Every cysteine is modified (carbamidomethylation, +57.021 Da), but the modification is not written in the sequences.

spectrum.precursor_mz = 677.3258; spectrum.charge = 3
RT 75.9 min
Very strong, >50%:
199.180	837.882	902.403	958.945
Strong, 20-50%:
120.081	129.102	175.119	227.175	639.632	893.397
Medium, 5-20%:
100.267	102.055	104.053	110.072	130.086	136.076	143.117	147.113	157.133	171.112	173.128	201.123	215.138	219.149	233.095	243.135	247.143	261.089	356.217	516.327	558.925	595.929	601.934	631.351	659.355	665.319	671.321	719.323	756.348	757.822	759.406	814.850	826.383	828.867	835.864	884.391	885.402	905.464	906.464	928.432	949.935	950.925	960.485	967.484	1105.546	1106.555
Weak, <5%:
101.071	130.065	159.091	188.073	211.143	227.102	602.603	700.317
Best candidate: LLEYGNMLVAEQDNVKR + a calcium ion in place of two protons (+37.947 Da) (site open), probable
Peaks accounted for: 902.403 is y15^2, 199.180 is a2, 958.945 is y16^2, 837.882 is y14^2, 175.119 is y1, 893.397 is y15-18^2, 227.175 is b2, 639.632 is y16^3, 756.348 is y13^2, 136.076 is immonium Y, 516.327 is y4, 928.432 is b16^2, 558.925 is y14^3, 671.321 is precursor-18^3, 949.935 is y16-18^2, 759.406 is y6, 601.934 is y15^3, 104.053 is immonium M, 356.217 is b3, 102.055 is immonium E, 215.138 is LE-28 internal, 631.351 is y5, 719.323 is y12-17^2, 143.117 is VA-28 internal, 243.135 is LE internal, 171.112 is VA internal, 101.071 is immonium Q

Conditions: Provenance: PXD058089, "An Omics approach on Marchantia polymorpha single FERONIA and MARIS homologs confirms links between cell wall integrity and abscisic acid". Taxon: Marchantia polymorpha. Experimental condition: run type: fraction series; material: thallus with rhizoids; pooled conditions: Tak-1, Tak-2, Mpfer-1, Mpmri-1; extract: strong cation exchange fractionation; fraction: SCX fraction 8. Enzyme used for proteolysis: trypsin. Fragmentation: HCD; instrument: Q Exactive Plus.